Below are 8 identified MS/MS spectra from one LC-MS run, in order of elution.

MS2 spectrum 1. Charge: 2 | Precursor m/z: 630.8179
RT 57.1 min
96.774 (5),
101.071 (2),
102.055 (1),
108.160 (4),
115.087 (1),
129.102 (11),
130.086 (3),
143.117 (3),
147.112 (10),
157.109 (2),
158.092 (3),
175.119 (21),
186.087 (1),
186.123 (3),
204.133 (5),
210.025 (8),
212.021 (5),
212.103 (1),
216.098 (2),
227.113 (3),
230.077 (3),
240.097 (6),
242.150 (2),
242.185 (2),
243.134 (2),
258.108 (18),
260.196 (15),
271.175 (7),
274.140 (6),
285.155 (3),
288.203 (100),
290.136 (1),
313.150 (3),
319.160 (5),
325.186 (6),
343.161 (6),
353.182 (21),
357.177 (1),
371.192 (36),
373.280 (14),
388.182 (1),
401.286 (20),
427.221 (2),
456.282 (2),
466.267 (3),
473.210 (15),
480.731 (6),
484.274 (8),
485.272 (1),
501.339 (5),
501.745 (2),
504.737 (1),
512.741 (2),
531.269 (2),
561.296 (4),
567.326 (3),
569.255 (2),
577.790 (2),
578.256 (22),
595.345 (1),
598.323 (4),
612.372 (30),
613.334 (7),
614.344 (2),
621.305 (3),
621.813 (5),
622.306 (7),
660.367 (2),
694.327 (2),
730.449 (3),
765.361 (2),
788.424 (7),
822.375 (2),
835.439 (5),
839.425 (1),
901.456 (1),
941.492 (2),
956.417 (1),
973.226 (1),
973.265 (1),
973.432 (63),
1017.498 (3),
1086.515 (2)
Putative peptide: SRNDQVGTDLR
Match confidence: very strong, 99%
Marked peaks: y2 at 288.203 | b9 at 973.432 | y1 at 175.119 | b4 at 473.210 | y7 at 788.424 | y2-NH3 at 271.175 | prec-NH3 2+ at 622.306 | int(DQV) at 343.161 | prec-H2O 2+ at 621.813 | y5 at 561.296 | y1-NH3 at 158.092 | y9 at 1017.498 | int(QVG) at 285.155 | b2-NH3 at 227.113 | immonium Q at 101.071 | b10 at 1086.515 | y6 at 660.367 | y1-H2O at 157.109

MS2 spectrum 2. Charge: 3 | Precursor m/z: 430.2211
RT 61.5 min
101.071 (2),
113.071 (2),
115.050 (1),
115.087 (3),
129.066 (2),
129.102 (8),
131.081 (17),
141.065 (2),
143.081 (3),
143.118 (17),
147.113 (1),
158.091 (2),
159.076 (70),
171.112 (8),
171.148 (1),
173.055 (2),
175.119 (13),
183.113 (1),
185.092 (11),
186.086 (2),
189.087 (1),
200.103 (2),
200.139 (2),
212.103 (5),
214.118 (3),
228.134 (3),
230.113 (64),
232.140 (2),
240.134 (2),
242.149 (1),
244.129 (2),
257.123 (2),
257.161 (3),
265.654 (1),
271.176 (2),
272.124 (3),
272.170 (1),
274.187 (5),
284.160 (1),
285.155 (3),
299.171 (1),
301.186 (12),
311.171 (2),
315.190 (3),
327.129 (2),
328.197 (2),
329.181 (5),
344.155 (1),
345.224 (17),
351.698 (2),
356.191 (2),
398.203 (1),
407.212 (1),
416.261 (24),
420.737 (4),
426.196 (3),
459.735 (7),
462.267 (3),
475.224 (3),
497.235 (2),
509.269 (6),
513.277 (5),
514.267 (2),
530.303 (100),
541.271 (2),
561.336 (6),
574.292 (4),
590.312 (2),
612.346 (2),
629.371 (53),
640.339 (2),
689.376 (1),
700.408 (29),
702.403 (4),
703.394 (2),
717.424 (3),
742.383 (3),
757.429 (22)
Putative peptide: DGVVSEKVNEGR
Match confidence: strong, 90%
Marked peaks: y1 at 175.119 | y8 2+ at 459.735 | y9 2+ at 509.269 | y5 at 574.292 | b3 at 272.124 | y4 at 475.224 | y6 2+ at 351.698 | a3 at 244.129 | y2 at 232.140 | b2 at 173.055 | y1-NH3 at 158.091 | y3-NH3 at 344.155 | y7-H2O 2+ at 407.212

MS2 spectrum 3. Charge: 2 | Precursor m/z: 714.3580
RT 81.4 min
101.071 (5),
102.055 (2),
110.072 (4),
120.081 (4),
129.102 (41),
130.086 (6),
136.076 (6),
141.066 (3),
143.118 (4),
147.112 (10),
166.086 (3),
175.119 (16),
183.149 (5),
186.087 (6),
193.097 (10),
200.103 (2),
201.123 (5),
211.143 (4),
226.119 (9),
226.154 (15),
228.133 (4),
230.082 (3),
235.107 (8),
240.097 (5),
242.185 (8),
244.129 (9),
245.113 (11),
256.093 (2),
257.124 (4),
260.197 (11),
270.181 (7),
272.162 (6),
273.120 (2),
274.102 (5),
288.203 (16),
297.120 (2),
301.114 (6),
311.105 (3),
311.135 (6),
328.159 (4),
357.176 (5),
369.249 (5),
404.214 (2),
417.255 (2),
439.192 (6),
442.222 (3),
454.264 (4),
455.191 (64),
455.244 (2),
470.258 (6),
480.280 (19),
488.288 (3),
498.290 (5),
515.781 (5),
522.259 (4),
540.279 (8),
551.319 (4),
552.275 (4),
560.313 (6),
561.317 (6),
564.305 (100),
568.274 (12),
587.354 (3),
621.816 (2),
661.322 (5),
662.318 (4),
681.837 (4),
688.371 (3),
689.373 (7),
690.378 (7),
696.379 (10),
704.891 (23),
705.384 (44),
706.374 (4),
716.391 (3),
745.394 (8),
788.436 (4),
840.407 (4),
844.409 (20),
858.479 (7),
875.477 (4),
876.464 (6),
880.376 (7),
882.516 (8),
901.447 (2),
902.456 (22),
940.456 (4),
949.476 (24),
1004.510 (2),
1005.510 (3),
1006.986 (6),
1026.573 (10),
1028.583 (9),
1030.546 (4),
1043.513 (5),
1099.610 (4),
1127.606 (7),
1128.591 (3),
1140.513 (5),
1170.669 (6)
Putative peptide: GGADPKGEEVAELR
Match confidence: very strong, 99%
Marked peaks: y10 2+ at 564.305 | y8 at 902.456 | y1 at 175.119 | y2 at 288.203 | y10 at 1127.606 | b4 at 301.114 | b3 at 186.087 | b12 at 1140.513 | y9 2+ at 515.781 | y9 at 1030.546 | y6 at 716.391 | y4 at 488.288 | y5 at 587.354 | y11 2+ at 621.816 | a4 at 273.120 | immonium E at 102.055

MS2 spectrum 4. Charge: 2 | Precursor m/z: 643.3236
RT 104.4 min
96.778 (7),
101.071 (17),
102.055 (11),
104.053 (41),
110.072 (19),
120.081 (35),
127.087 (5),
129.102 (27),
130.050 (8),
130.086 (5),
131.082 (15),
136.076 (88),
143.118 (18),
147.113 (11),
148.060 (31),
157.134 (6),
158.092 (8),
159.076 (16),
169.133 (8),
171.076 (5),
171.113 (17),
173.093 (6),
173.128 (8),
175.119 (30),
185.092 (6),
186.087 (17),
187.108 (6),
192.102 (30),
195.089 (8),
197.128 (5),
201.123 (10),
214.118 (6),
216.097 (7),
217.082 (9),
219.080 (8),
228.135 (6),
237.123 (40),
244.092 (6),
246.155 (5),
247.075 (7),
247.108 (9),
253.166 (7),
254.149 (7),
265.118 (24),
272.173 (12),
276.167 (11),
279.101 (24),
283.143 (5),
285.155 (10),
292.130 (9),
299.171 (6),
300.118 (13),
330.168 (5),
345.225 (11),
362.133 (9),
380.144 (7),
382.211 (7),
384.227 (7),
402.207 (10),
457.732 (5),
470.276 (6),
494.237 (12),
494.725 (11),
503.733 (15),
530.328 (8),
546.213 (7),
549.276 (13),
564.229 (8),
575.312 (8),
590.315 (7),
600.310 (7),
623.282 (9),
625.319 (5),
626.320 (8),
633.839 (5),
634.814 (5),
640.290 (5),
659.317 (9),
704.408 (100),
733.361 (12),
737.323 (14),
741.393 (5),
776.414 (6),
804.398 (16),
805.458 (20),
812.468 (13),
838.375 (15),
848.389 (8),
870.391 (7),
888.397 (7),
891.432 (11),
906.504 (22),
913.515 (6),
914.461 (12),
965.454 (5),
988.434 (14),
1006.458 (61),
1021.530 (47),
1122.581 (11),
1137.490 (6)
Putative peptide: YTDTTPYVVAR
Match confidence: very strong, 99%
Marked peaks: y6 at 704.408 | immonium Y at 136.076 | y9 at 1021.530 | a2 at 237.123 | y1 at 175.119 | b2 at 265.118 | y8 at 906.504 | y7 at 805.458 | y3 at 345.225 | y10 at 1122.581 | b2-H2O at 247.108 | b3-H2O at 362.133 | y1-NH3 at 158.092 | b5-H2O at 564.229 | b3 at 380.144 | y2 at 246.155 | prec-NH3 2+ at 634.814

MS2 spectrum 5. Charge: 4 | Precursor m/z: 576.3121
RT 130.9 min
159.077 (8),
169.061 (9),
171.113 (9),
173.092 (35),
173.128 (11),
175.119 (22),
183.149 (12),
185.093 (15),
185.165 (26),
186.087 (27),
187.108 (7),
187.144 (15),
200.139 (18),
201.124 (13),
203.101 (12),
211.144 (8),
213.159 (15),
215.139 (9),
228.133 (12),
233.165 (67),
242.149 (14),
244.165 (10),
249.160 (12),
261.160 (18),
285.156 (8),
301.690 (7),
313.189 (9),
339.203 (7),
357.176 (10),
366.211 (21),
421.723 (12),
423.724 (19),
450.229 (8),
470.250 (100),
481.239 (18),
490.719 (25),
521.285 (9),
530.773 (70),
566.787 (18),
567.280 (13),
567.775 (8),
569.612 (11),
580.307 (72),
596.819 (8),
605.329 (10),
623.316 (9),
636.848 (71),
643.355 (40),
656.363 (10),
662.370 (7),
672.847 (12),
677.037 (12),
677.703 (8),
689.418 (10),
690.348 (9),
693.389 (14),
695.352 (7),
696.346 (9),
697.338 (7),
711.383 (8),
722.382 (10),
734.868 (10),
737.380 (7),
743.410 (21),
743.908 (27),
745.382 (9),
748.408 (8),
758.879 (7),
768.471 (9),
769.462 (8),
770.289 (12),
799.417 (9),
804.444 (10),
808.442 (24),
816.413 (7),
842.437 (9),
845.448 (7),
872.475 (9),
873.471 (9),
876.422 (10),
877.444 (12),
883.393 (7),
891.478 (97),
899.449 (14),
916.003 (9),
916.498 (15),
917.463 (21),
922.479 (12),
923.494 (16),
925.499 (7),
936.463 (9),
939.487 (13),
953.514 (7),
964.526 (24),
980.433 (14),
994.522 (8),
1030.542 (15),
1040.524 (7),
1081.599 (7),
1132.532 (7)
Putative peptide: TATTPSKETILVVDDEASIRR
Match confidence: very strong, 99%
Marked peaks: y10 2+ at 580.307 | y11 2+ at 636.848 | y9 2+ at 530.773 | y17 3+ at 643.355 | b2 at 173.092 | y13 2+ at 743.908 | y14 2+ at 808.442 | y17 2+ at 964.526 | y1 at 175.119 | y6 2+ at 366.211 | b9 at 917.463 | y7 2+ at 423.724 | y8 2+ at 481.239 | y16 2+ isotope at 916.498 | b10 at 1030.542 | y12 2+ at 693.389 | b9-H2O at 899.449 | y18 3+ at 677.037 | b17-H2O 2+ at 877.444 | b4-H2O at 357.176 | int(PSKETI) at 656.363 | y16 2+ at 916.003 | int(PSK) at 313.189 | y15 2+ at 872.475 | b9-H2O 2+ at 450.229 | b8 at 816.413 | y5 2+ at 301.690

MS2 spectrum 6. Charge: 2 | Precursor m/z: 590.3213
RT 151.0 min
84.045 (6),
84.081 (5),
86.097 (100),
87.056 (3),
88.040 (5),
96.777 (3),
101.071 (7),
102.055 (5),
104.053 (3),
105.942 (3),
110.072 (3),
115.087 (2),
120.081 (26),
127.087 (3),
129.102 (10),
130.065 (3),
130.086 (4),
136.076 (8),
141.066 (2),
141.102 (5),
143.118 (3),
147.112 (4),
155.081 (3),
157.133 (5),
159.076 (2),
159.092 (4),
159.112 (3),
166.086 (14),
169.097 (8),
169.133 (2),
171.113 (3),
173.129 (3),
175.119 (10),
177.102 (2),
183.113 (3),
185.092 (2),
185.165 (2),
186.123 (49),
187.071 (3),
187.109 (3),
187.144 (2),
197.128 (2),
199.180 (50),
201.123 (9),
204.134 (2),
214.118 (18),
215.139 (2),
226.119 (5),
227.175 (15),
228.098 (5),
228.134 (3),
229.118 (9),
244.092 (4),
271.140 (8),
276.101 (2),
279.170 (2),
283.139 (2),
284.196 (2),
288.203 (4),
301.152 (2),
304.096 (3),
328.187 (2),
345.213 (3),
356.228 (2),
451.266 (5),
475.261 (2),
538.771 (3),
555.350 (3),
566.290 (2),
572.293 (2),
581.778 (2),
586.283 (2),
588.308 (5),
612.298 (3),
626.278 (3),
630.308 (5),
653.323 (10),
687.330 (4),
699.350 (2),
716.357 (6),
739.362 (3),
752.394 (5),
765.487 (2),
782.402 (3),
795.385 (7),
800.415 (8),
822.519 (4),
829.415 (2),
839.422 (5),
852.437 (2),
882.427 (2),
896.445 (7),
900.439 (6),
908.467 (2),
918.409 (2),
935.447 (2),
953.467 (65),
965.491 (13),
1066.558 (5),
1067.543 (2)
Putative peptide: LLGGSVSDYIR
Match confidence: very strong, 99%
Marked peaks: immonium L/I at 86.097 | y9 at 953.467 | a2 at 199.180 | b2 at 227.175 | y1 at 175.119 | y5 at 653.323 | int(SV-H2O) at 169.097 | immonium Y at 136.076 | y8 at 896.445 | y6 at 752.394 | immonium D at 88.040 | y10 at 1066.558 | y3 at 451.266 | y7 at 839.422 | y2 at 288.203 | int(LGG) at 228.134 | int(LG-CO) at 143.118 | int(LG) at 171.113 | int(SV-CO) at 159.112 | int(SV) at 187.109 | y9-H2O at 935.447 | b3 at 284.196 | y4 at 566.290 | int(GGSV) at 301.152

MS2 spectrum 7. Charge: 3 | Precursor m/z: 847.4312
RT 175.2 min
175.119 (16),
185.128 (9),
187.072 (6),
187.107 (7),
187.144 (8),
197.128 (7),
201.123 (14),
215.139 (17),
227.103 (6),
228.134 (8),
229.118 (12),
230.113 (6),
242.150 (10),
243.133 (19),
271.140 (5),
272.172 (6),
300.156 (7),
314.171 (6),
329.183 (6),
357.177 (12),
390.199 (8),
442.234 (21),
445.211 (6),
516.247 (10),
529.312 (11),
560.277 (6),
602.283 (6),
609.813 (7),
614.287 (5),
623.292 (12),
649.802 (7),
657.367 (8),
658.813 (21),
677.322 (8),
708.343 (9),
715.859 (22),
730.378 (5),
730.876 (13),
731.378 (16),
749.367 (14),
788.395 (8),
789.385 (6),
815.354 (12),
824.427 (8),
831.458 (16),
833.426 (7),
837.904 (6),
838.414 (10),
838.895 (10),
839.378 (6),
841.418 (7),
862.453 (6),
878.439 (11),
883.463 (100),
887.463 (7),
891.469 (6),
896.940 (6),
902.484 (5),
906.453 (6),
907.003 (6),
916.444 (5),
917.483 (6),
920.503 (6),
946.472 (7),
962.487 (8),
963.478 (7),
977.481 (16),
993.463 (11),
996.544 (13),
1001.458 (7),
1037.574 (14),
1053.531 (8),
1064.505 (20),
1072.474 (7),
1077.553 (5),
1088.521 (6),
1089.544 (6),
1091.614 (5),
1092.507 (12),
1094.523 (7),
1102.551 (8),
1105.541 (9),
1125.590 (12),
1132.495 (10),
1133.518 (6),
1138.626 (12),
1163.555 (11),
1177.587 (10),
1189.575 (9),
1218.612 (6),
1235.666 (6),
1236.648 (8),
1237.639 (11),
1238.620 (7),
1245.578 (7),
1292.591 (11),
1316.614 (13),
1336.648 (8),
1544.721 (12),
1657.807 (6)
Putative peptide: SELGEEREAMLAVEIPEQPGSLR
Match confidence: strong, 90%
Marked peaks: y8 at 883.463 | y8 2+ at 442.234 | b12 2+ at 658.813 | y1 at 175.119 | b12 at 1316.614 | y9 at 996.544 | b11 2+ at 623.292 | b14 at 1544.721 | y10 at 1125.590 | y5 at 529.312 | b10 at 1132.495 | b13 2+ at 708.343 | y6 at 657.367 | b11 at 1245.578 | prec-H2O 3+ at 841.418 | int(ELG) at 300.156 | b9 at 1001.458 | b12-H2O 2+ at 649.802 | b15 at 1657.807 | y22-NH3 2+ at 1218.612 | y6 2+ at 329.183 | int(EAML) at 445.211 | y19 2+ at 1077.553 | b11-H2O 2+ at 614.287

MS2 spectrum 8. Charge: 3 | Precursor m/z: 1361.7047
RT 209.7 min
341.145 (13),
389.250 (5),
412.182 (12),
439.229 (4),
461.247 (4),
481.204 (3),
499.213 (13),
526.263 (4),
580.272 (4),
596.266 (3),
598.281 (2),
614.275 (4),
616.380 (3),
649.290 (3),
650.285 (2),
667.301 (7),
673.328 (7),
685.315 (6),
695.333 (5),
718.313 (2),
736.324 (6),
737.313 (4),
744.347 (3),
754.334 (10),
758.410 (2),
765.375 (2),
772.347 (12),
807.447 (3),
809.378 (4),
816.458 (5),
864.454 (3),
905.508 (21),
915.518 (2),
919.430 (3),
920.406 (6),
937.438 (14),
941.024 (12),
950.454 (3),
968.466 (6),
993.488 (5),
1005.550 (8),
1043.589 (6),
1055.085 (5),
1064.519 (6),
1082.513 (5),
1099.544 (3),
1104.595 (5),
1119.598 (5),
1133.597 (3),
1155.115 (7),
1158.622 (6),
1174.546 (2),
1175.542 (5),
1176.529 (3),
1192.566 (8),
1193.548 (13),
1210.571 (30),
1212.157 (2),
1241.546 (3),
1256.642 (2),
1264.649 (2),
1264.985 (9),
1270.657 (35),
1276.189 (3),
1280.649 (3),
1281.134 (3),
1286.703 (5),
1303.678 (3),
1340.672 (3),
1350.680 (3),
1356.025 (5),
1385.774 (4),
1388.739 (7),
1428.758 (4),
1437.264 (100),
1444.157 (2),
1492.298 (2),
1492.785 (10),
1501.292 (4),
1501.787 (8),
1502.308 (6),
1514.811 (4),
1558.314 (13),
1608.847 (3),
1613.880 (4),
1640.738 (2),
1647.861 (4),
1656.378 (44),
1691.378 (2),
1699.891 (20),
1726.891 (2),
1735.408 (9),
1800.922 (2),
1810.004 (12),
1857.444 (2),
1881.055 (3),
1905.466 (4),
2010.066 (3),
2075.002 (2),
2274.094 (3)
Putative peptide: SSVPNEASPVNQPPEQIAEVEAPVVEVKDQVAEQVTLR
Match confidence: very strong, 99%
Marked peaks: y26 2+ at 1437.264 | y30 2+ at 1656.378 | y35 3+ at 1270.657 | b12 at 1210.571 | y16 2+ at 905.508 | y31 2+ at 1699.891 | int(PNEAS) at 499.213 | int(PNE) at 341.145 | b12-NH3 at 1193.548 | y28 2+ at 1558.314 | b8 at 772.347 | int(PNEA) at 412.182 | y17 2+ at 941.024 | y16 at 1810.004 | b8-H2O at 754.334 | y27-NH3 2+ at 1492.785 | y32 2+ at 1735.408 | y27 2+ isotope at 1501.787 | b12-H2O at 1192.566 | y18 2+ at 1005.550 | y25 2+ at 1388.739 | b7-H2O at 667.301 | y21 2+ at 1155.115 | y9 at 1043.589 | y10 at 1158.622 | b7 at 685.315 | b10 at 968.466 | prec-NH3 3+ at 1356.025 | y19 2+ at 1055.085 | y7 at 816.458 | y20 2+ at 1119.598 | y11 at 1286.703 | b11 at 1082.513 | y3 at 389.250 | y14 at 1613.880 | y13 at 1514.811 | b6 at 614.275 | y35 2+ at 1905.466 | y26-NH3 2+ at 1428.758 | y27 2+ at 1501.292 | int(PVNQ) at 439.229 | y12 at 1385.774 | y30-NH3 2+ at 1647.861 | b6-H2O at 596.266 | y18 at 2010.066 | y17 at 1881.055 | y36 3+ at 1303.678 | y5 at 616.380 | y14 2+ at 807.447 | b22 at 2274.094 | a8 at 744.347 | b10-H2O at 950.454 | y31-NH3 2+ at 1691.378 | y8 at 915.518 | y27-H2O 2+ at 1492.298 | y32-NH3 2+ at 1726.891

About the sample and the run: Conditions of this sample: organism: Synechococcus; treatment: cyanophage infection. Cleaved with trypsin. Fragmentation: HCD; instrument: Q Exactive.